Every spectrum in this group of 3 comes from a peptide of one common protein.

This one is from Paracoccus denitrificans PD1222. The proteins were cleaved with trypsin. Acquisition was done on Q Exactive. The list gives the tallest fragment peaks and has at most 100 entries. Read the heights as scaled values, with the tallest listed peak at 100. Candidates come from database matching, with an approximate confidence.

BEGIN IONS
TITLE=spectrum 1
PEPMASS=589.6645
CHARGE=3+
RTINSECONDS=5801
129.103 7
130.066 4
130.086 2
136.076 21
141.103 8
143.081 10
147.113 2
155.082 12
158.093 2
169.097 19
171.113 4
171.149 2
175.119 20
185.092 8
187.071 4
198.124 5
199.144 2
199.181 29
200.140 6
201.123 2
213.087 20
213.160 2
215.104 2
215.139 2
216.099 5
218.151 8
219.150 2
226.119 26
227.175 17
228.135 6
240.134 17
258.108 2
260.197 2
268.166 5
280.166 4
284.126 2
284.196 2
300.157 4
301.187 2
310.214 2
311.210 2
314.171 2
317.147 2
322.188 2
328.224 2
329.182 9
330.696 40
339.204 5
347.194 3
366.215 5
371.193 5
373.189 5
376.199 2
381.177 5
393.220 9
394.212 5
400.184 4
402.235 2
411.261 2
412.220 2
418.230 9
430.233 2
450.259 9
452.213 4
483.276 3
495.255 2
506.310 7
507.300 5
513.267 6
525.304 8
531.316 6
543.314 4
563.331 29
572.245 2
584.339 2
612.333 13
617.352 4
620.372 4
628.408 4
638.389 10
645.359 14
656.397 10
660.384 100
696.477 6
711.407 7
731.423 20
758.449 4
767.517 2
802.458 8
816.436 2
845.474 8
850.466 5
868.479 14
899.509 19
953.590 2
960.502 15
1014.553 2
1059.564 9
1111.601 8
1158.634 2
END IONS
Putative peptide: LLTTGGLPDPAAPGLAFR, probability 99%
Matched peaks:
ion	m/z
PA-CO internal	141.103
PG internal	155.082
y1-NH3	158.093
PA internal	169.097
GL internal	171.113
y1	175.119
PD-CO internal	185.092
a2	199.181
PD internal	213.087
LT internal	215.139
TGG internal	216.099
APG internal	226.119
b2	227.175
GGL internal	228.135
PAA internal	240.134
GLP internal	268.166
DPA internal	284.126
b3-H2O	310.214
TTGG internal	317.147
y2	322.188
b3	328.224
TGGL internal	329.182
y6(2+)	330.696
APGL internal	339.204
y7(2+)	366.215
y3-NH3	376.199
PDPA internal	381.177
PAAPG internal	394.212
b4-H2O	411.261
y9(2+)	450.259
PDPAA internal	452.213
y4	506.310
b6-H2O	525.304
b6	543.314
y5	563.331
a7	628.408
b7-H2O	638.389
b7	656.397
y6	660.384
y7	731.423
y8	802.458
b9-H2O	850.466
b9	868.479
y9	899.509
y11	1111.601
Probable co-eluting peptide: AAAGELVVVDSLNIAEAK [z=3] - b2 143.081, y1 147.113, y2 218.151, y3 347.194, b5 400.184, y4 418.230, b6 513.267, y5 531.316, b7 612.333, y6 645.359, b8 711.407, y8 845.474, y9 960.502, y10 1059.564, y11 1158.634

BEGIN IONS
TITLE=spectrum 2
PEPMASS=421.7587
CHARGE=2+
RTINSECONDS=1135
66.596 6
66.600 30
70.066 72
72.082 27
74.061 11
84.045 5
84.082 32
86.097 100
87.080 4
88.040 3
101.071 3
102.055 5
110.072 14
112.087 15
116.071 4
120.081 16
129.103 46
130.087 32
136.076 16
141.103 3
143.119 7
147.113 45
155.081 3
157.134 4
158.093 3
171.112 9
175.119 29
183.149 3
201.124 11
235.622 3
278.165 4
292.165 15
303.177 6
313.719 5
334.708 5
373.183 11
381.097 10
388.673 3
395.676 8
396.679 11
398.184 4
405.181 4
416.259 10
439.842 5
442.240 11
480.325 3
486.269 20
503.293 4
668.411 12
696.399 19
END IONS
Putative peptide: TDRIPLK, probability 95%
Matched peaks:
ion	m/z
immonium P	70.066
a1	74.061
immonium K-NH3	84.082
immonium L/I	86.097
immonium D	88.040
immonium R-NH3	112.087
y1-H2O	129.103
y1-NH3	130.087
y1	147.113
b5(2+)	292.165
y5(2+)	313.719
b3	373.183
b4	486.269
a6	668.411
b6	696.399

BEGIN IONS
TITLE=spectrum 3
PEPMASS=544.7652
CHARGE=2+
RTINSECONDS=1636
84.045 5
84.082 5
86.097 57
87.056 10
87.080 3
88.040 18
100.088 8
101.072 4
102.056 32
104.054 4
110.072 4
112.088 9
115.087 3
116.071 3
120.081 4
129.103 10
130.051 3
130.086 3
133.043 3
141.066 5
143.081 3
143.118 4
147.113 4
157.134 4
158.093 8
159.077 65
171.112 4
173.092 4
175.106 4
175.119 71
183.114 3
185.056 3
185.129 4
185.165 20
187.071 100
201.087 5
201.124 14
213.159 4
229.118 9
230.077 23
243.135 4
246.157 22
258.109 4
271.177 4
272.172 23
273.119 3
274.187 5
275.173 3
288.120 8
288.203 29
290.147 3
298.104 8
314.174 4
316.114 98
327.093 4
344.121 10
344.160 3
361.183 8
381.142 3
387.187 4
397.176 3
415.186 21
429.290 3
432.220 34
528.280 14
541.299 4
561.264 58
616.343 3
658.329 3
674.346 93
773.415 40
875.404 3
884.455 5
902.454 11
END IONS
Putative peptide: DAEVIEAADR, probability 99%
Matched peaks:
ion	m/z
immonium E-H2O	84.045
immonium L/I	86.097
a1	88.040
immonium E	102.056
immonium R-NH3	112.088
AA-CO internal	115.087
AA internal	143.081
y1-NH3	158.093
a2	159.077
AE-CO internal	173.092
y1	175.119
VI-CO internal	185.165
b2	187.071
AE internal	201.087
EV-CO internal	201.124
VI internal	213.159
EV internal	229.118
IE internal	243.135
AAD internal	258.109
y2-NH3	273.119
a3	288.120
y2	290.147
b3-H2O	298.104
IEA internal	314.174
b3	316.114
y3-NH3	344.160
y3	361.183
a4	387.187
b4-H2O	397.176
b4	415.186
y4	432.220
y5	561.264
y6	674.346
y7	773.415
y8-H2O	884.455
y8	902.454

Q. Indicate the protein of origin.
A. Bifunctional purine biosynthesis protein PurH (purH, A1B5K8).

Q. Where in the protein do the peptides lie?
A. TDRIPLK (2-8), LLTTGGLPDPAAPGLAFR (356-373), DAEVIEAADR (505-514).

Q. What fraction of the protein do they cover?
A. 35 of 529 residues, which is 7%.